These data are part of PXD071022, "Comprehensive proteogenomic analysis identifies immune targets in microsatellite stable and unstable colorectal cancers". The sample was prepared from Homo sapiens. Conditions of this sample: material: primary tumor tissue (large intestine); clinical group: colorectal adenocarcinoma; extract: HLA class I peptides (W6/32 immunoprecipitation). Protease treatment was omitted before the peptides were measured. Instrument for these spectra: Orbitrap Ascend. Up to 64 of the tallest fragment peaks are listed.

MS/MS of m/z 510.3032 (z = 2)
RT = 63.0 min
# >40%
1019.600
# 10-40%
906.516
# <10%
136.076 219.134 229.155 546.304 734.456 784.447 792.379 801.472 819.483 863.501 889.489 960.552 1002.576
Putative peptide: REFLVRSL
Estimated confidence: highly likely
Formula: C46H78N14O12 | Theoretical neutral mass: 1018.5924 Da | Error: -0.5 ppm | Share of listed intensity explained: 81% | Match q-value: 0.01 | Protein: Neurobeachin-like protein 2 (NBEAL2, Q6ZNJ1) | Protein's organism: Homo sapiens | Measured neutral mass: 1018.592 Da
Peak annotations: 219.134: y2; 734.456: y6; 863.501: y7; 546.304: b4; 801.472: b6; 784.447: b6-NH3; 1019.600: p